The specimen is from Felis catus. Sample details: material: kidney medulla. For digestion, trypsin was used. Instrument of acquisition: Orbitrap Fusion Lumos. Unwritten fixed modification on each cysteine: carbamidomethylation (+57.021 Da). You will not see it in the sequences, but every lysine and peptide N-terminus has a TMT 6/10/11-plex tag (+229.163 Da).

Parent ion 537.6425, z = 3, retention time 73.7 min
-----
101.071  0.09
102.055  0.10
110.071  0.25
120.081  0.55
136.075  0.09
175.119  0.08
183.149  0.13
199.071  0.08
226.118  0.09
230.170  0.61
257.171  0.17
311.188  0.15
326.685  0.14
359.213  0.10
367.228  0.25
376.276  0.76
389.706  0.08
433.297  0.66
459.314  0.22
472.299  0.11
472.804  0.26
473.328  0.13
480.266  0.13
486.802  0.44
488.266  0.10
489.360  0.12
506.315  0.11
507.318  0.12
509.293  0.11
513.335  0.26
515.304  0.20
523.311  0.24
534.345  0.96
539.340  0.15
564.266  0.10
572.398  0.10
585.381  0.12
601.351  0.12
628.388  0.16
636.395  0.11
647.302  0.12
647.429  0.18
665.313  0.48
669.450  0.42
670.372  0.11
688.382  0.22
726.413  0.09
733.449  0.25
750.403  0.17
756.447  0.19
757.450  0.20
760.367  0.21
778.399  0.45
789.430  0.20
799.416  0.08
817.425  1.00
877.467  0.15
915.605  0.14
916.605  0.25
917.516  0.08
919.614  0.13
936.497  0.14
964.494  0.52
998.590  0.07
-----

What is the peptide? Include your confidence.
1. VGGGTSEFITGK - 99%

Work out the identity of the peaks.
102.055 imm. E
120.081 imm. F
230.170 cleaved tag
376.276 y1
433.297 y2
534.345 y3
601.351 b5
647.429 y4
670.372 b6-H2O
688.382 b6
789.430 a7
799.416 b7-H2O
817.425 b7
936.497 a8
964.494 b8

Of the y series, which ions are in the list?
y1, y2, y3 and y4.

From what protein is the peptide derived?
von Willebrand factor A domain containing 5A (VWA5A, A0ABI7Z450), residues 436 to 447.